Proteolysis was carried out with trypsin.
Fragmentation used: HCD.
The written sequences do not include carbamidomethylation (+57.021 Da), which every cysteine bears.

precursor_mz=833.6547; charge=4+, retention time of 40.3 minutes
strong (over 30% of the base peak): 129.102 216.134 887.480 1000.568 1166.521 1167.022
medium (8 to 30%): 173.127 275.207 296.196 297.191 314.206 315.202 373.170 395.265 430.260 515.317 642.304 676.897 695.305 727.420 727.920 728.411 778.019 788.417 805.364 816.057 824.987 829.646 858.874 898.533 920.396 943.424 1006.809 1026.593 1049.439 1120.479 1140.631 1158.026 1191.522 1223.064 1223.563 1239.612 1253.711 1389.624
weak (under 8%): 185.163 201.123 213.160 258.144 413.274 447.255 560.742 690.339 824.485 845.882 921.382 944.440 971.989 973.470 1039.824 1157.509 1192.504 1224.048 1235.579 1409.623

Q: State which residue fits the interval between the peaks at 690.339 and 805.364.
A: The gap comes to 115.025. The residue that fits is aspartate (D), residue mass 115.027.

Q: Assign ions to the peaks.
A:
- y22++ isotope, 1167.02
- y22++, 1166.52
- y1-H2O, 129.10
- b9, 887.48
- b2, 216.13
- b10, 1000.57
- y22+++, 778.02
- b3, 315.20
- y8, 920.40
- y23++ isotope, 1223.56
- y22-NH3++, 1158.03
- y2, 275.21
- y9, 1049.44
- b8, 788.42
- VT-CO internal, 173.13
- y10, 1120.48
- y13, 1389.62
- b5, 515.32
- b3-H2O, 297.19
- VDTG internal, 373.17
- y13++, 695.31
- y23++, 1223.06
- y11, 1191.52
- PASEEK internal, 642.30
- y7, 805.36
- VI internal, 213.16
- y16++, 845.88
- VI-CO internal, 185.16
- y6, 690.34
- b19++, 971.99
- VT internal, 201.12
- EK internal, 258.14
- y10++, 560.74
- y22-H2O++, 1157.51
- y4, 447.26

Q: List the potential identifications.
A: SKVTVDTGVIPASEEKAETPTAAEDDNEGDKK
Estimated confidence: secure, 99%

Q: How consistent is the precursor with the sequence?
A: The expected m/z is 833.6560, making the error -1.6 ppm.

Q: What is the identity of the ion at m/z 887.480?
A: The annotation at m/z 887.480 is b9, which stands for the first 9 residues (SKVTVDTGV), charge 1+.